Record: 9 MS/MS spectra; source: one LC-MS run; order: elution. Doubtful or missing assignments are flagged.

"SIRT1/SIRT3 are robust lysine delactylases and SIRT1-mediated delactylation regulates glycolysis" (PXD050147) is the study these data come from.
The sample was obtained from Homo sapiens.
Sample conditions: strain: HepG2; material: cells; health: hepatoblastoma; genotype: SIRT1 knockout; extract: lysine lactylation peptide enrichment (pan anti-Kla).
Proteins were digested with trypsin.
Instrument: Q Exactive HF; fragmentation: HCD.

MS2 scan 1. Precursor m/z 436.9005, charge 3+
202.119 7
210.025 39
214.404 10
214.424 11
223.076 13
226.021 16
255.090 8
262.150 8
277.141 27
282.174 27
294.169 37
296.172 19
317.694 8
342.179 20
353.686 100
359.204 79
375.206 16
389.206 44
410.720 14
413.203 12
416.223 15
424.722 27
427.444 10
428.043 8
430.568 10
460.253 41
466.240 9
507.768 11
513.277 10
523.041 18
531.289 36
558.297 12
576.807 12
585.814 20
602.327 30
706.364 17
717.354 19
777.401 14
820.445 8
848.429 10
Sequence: HRPK(lac)DAATPSR at M+1, 90%
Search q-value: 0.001
Taxon: Homo sapiens
Order not shown by the fragments: P3-K4, S10-R11
Peak annotations: 262.150 y2, 359.204 y3, 460.253 y4, 531.289 y5, 602.327 y6, 717.354 y7, 507.768 y9^2, 585.814 y10^2, 294.169 b2, 296.172 b4^2, 706.364 b5, 353.686 b5^2, 777.401 b6, 389.206 b6^2, 424.722 b7^2, 342.179 y3-NH3, 513.277 y5-H2O, 576.807 y10-H2O^2, 277.141 b2-NH3, 466.240 b8-H2O^2, 413.203 int(PK(lac)D)

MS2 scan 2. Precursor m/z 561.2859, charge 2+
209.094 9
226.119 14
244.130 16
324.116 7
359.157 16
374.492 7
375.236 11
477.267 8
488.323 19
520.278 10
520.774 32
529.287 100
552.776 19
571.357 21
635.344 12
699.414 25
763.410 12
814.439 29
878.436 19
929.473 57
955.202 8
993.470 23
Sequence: KDDQM(ox)LK(lac)R, 75%
Peak annotations: 375.236 y2, 488.323 y3, 635.344 y4, 763.410 y5, 878.436 y6, 993.470 y7, 244.130 b2, 359.157 b3, 571.357 y4-CH4SO, 699.414 y5-CH4SO, 814.439 y6-CH4SO, 929.473 y7-CH4SO, 226.119 b2-H2O, 529.287 parent-CH4SO^2, 552.776 parent-NH3^2

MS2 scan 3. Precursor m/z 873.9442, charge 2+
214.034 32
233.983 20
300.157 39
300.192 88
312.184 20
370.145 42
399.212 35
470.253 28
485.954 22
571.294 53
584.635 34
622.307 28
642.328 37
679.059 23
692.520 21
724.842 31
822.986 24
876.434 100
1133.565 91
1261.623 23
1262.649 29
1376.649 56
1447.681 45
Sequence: SVLADQGK(lac)SFATASHR, 75%
Peak annotations: 312.184 y2, 399.212 y3, 470.253 y4, 571.294 y5, 642.328 y6, 876.434 y8, 1133.565 y10, 1261.623 y11, 1376.649 y12, 1447.681 y13, 300.192 b3, 622.307 y11-H2O^2, 300.157 int(LAD)

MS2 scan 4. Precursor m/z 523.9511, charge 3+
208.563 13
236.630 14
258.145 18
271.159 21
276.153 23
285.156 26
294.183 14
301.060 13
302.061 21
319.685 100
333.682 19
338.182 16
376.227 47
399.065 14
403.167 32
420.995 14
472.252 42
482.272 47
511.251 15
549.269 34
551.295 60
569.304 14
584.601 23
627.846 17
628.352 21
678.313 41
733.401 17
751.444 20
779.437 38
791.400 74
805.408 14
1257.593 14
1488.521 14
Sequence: DK(lac)RPPILEC(cam)LEK, 75%
Peak annotations: 276.153 y2, 549.269 y4, 678.313 y5, 791.400 y6, 627.846 y10^2, 472.252 b3, 236.630 b3^2, 569.304 b4, 285.156 b4^2, 333.682 b5^2, 779.437 b6, 258.145 y2-H2O, 551.295 b4-H2O, 751.444 a6, 403.167 int(LEC(cam)), 628.352 y10^2 M+1

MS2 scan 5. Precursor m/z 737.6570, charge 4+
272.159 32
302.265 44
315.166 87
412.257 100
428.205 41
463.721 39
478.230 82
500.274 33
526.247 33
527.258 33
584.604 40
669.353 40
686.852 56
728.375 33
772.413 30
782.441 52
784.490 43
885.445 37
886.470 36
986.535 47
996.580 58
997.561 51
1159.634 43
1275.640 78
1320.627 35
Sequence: K(lac)AVEM(ox)HAAVIAAVKPLSSSSVLQEPPAK at M+1, 40%
Peak annotations: 412.257 y4, 669.353 y6, 782.441 y7, 272.159 b2, 500.274 b4, 428.205 b7^2, 463.721 b8^2

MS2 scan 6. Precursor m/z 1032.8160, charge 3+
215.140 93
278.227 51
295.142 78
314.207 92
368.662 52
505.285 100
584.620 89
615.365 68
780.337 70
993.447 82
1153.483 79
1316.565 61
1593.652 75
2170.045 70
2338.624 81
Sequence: TIVITK(lac)TTPQSEMGGYYC(cam)NVC(cam)DC(cam)VVK at M+1, 40%
Peak annotations: 505.285 y4, 780.337 y6, 993.447 y8, 1153.483 y9, 1316.565 y10, 1593.652 y13, 215.140 b2, 314.207 b3

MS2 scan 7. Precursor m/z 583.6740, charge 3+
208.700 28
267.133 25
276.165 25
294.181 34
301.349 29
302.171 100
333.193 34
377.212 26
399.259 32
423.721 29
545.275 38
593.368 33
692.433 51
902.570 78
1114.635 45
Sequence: TK(lac)FGKPDPIVSVIFK at M+1, 35%
Peak annotations: 294.181 y2, 593.368 y5, 692.433 y6, 902.570 y8, 302.171 b2, 423.721 b7^2, 333.193 int(FGK), 399.259 int(IVSV)

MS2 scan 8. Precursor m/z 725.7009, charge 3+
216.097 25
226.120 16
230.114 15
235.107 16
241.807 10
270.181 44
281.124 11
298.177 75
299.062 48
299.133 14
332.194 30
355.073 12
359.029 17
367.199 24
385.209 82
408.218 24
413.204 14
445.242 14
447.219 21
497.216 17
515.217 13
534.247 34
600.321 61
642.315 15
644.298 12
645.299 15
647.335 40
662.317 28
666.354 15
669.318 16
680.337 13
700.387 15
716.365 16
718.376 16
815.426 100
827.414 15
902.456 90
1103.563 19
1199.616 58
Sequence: QSTLYSFFPK(lac)SPALSDANK at M+2, 90%
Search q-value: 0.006
Taxon: Homo sapiens
Order not shown by the fragments: Q1-S2, T3-S6, P9-K10, A17-K19
Peak annotations: 332.194 y3, 447.219 y4, 534.247 y5, 647.335 y6, 718.376 y7, 815.426 y8, 408.218 y8^2, 902.456 y9, 1199.616 y11, 600.321 y11^2, 216.097 b2, 680.337 b6, 299.133 b3-H2O, 413.204 b4-NH3, 662.317 b6-H2O, 235.107 int(SF), 270.181 int(PK(lac)-CO), 298.177 int(PK(lac)), 367.199 int(PK(lac)S-H2O), 385.209 int(PK(lac)S), 445.242 int(FPK(lac))

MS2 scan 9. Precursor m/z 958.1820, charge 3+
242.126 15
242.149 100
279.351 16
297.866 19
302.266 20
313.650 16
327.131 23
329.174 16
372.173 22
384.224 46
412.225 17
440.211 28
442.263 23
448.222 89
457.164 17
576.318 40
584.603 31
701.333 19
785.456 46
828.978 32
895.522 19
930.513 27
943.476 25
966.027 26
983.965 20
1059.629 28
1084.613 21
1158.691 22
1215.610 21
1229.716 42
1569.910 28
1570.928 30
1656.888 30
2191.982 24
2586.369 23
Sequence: GAILSEEELAAMSPTAAAVAK(lac)IVKPGM(ox)K at M+1, 40%
Peak annotations: 448.222 y4, 576.318 y5, 1059.629 y9, 1158.691 y10, 1229.716 y11, 1569.910 y15, 785.456 y15^2, 828.978 y16^2, 242.149 b3, 442.263 b5, 1215.610 b12, 384.224 y4-CH4SO